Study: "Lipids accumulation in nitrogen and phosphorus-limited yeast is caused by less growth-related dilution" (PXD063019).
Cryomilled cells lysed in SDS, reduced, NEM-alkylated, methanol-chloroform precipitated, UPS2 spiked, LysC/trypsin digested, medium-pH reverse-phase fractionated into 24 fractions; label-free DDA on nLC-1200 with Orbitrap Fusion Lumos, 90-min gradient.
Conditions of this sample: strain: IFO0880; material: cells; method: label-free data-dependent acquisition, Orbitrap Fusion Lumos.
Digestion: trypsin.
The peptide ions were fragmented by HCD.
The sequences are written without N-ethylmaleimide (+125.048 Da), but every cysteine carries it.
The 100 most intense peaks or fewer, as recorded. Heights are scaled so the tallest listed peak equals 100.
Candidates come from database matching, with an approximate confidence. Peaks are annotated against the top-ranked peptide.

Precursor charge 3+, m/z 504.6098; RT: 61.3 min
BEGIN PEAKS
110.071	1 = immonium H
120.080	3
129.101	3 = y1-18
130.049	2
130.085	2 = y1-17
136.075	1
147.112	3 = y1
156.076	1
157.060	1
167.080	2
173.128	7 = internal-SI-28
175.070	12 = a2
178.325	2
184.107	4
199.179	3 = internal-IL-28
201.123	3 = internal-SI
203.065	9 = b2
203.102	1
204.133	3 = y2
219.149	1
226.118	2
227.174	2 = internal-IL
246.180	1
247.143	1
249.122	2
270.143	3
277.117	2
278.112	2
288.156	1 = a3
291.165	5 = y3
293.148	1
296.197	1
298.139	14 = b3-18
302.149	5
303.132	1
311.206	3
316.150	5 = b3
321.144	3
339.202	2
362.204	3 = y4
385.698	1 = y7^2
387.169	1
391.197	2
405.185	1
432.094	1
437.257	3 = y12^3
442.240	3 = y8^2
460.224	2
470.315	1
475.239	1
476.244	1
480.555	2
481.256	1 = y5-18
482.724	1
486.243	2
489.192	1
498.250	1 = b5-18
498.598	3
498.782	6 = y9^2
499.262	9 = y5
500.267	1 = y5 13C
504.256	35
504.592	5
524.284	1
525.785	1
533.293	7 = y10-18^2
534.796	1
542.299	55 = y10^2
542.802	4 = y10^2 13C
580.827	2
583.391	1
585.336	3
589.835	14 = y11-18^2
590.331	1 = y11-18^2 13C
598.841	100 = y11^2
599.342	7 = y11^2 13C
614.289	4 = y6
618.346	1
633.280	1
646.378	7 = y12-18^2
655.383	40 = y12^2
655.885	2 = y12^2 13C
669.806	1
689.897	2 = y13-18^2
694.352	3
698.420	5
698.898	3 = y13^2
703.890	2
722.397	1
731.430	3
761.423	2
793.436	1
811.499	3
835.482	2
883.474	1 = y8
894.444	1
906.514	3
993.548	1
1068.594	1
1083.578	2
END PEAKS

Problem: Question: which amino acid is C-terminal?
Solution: K = lysine.

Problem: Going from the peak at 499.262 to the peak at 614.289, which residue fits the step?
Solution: Observed 115.027, residue mass 115.027, matched to aspartate (D).

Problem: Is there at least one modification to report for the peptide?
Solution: No.

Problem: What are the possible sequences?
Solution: DSILSLLRDHASGK (confidence 99%)